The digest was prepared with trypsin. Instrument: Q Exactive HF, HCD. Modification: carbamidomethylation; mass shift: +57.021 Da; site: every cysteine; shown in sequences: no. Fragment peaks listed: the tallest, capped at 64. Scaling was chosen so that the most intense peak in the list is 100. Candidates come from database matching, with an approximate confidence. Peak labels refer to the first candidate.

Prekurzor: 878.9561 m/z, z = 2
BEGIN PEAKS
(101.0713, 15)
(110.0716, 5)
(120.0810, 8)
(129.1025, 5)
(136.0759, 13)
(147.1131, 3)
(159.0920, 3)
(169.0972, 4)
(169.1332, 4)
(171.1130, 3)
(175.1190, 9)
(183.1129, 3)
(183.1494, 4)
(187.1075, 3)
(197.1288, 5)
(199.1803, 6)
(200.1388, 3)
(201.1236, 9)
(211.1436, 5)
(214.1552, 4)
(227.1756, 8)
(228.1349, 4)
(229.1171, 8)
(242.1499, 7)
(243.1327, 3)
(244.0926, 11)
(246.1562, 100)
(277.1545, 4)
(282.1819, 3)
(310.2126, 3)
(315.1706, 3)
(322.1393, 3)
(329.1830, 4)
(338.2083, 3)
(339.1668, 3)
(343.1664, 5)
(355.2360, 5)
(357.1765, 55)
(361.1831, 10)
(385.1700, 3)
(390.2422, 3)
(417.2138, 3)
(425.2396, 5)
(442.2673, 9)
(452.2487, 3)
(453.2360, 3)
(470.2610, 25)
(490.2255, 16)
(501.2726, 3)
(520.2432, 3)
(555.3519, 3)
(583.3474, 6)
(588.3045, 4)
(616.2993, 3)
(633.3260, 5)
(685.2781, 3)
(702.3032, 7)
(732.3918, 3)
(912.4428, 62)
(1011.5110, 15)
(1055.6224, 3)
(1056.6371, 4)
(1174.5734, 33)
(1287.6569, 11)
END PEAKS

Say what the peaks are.
y1 at 175.1190, y2 at 246.1562, y3 at 361.1831, y4 at 490.2255, y6 at 702.3032, y8 at 912.4428, y9 at 1011.5110, y10 at 1174.5734, y11 at 1287.6569, b2 at 229.1171, b3 at 357.1765, b4 at 470.2610, b5 at 583.3474, b9 at 1055.6224, y6-NH3 at 685.2781, b3-H2O at 339.1668, b4-H2O at 452.2487, b4-NH3 at 453.2360, a2 at 201.1236, a3 at 329.1830, a4 at 442.2673, a5 at 555.3519, VP-CO internal at 169.1332, PL-CO internal at 183.1494, VP internal at 197.1288, LI-CO internal at 199.1803, PL internal at 211.1436, QL-CO internal at 214.1552, LI internal at 227.1756, QL internal at 242.1499, DQ internal at 244.0926, IY internal at 277.1545, VPL internal at 310.2126, QLI internal at 355.2360, Q immonium at 101.0713, Y immonium at 136.0759

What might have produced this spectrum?
  LDQLIYVPLPDEN(deam)AR	0.99

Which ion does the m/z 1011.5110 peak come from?
m/z: 1011.5110 | Ion: y9 | Description: the last 9 residues (VPLPDENAR), charge 1+

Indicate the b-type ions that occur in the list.
b2, b3, b4, b5 and b9.

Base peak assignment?
The peak at m/z 246.1562 comes from y2, that is, the last 2 residues (AR), charge 1+.